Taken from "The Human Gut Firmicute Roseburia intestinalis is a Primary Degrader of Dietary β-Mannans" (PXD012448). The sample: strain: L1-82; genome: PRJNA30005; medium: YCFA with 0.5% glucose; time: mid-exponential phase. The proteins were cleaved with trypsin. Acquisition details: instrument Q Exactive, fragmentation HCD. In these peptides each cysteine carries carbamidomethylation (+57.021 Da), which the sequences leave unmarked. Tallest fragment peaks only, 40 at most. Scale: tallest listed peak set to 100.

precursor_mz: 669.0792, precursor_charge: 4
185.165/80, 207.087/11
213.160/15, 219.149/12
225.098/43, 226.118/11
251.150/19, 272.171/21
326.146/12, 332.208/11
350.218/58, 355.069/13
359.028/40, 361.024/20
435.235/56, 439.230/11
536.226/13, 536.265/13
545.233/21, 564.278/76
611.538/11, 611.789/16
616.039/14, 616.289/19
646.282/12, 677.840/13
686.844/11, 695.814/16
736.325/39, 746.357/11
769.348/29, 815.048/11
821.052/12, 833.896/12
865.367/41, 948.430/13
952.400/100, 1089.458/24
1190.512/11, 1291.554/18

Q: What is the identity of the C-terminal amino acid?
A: Arginine, written R.

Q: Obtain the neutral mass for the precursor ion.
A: It comes to 2672.288 Da, via (m/z − 1.00728) × 4.

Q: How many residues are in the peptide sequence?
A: Residues: 23.

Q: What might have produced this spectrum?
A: VIHSTLQNDKFVTTHSEGDEPYR (0.99)

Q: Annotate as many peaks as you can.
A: y8 (952.400) | a2 (185.165) | y4 (564.278) | b3 (350.218) | y3 (435.235) | internal-HS (225.098) | y7 (865.367) | y6 (736.325) | y13^2+ (769.348) | y9 (1089.458) | y9^2+ (545.233) | y21^4+ 13C (616.289) | internal-IH (251.150) | y11 (1291.554) | y12^2+ (695.814) | b2 (213.160) | y21^4+ (616.039) | y9-H2O^2+ (536.226) | y11^2+ (646.282) | y21^3+ (821.052) | internal-HST (326.146) | internal-HS-H2O (207.087) | internal-IHST (439.230) | y10 (1190.512) | b3-H2O (332.208) | y19^3+ (746.357)